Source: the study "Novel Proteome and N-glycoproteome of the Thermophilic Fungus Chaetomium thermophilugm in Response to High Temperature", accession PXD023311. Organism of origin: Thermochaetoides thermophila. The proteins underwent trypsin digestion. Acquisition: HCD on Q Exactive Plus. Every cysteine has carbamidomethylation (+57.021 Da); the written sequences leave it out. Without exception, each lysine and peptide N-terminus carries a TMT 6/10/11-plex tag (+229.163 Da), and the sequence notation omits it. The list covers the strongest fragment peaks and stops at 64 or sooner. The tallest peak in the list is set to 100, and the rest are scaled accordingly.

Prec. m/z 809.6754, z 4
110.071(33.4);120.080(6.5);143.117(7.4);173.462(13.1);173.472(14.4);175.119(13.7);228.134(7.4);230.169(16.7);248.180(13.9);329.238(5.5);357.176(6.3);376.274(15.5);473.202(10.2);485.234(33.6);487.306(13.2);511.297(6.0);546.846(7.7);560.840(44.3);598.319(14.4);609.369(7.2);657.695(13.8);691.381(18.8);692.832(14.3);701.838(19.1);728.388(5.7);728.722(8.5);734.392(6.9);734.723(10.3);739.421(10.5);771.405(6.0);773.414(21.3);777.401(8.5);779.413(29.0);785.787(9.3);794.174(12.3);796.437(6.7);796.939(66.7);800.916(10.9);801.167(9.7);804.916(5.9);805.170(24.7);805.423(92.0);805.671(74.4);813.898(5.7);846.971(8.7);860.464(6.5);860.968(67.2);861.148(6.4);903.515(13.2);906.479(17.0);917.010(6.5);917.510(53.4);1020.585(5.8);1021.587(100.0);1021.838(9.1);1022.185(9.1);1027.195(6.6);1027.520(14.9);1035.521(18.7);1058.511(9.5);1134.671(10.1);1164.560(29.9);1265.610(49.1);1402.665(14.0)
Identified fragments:
175.12: y(1)
691.38: y(5)
805.42: y(6)
906.48: y(7)
1035.52: y(8)
1164.56: y(9)
1265.61: y(10)
1402.67: y(11)
701.84: y(11)^2+
1058.51: y(17)^2+
329.24: b(1)
487.31: b(3)
560.84: b(6)^2+
609.37: b(7)^2+
739.42: b(9)^2+
796.94: b(10)^2+
860.97: b(11)^2+
917.51: b(12)^2+
657.70: b(13)^3+
734.39: b(15)^3+
777.40: b(16)^3+
692.83: y(11)-18^2+
813.90: y(13)-17^2+
805.17: parent-18^4+
357.18: internal DQL
473.20: internal PPYD
110.07: immonium H
120.08: immonium F
230.17: intact tag
734.72: b(15)^3+ M+1
Best candidate: VTGEKFPPYDQLHTEETNQFLQR [99%]
Modifications: only the fixed ones
Chemical formula: C140[13C]8H225N35[15N]2O44
Calculated mass: 3234.6715 Da
Precursor error: +0.3 ppm
Bonds covered: 15 of 22
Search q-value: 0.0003
Protein match: Probable lysine--tRNA ligase, cytoplasmic (CTHT_0044380, G0S934)
Protein positions: 420-442
Order not fixed by the main ion series: T2-G3, E4-F6, P8-Y9, Q19-Q22